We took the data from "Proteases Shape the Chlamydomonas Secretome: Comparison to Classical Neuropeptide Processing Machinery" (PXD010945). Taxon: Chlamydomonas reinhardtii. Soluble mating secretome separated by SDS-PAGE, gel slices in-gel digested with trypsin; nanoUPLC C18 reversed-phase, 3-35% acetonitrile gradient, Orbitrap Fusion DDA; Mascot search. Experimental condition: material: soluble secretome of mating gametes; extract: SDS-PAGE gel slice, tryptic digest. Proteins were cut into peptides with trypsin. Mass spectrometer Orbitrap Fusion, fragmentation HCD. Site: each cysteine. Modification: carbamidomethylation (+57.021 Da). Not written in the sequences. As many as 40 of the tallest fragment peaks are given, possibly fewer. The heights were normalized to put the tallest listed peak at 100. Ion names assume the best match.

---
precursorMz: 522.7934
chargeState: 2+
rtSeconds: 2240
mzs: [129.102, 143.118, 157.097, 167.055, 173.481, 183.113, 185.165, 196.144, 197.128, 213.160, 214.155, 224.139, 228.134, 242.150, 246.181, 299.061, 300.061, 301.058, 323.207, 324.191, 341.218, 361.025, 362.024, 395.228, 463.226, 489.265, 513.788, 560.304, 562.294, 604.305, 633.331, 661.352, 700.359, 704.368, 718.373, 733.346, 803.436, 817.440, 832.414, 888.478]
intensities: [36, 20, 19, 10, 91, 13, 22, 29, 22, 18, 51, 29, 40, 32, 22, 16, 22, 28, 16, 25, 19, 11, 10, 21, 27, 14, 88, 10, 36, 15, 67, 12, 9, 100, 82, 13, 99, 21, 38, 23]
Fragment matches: 463.23 (y4), 562.29 (y5), 633.33 (y6), 704.37 (y7), 803.44 (y8), 242.15 (b2), 341.22 (b3), 224.14 (b2-H2O), 323.21 (b3-H2O), 324.19 (b3-NH3), 395.23 (b4-NH3), 214.16 (a2), 513.79 (precursor-H2O(2+)), 185.17 (internal LV-CO), 213.16 (internal LV)
Proposed sequence: QLVAAVNSSR - confident, 99%
Elemental formula: C43H77N15O15 | Monoisotopic mass: 1043.5724 Da | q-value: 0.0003 | Organism: Chlamydomonas reinhardtii | Neutral mass: 1043.572 Da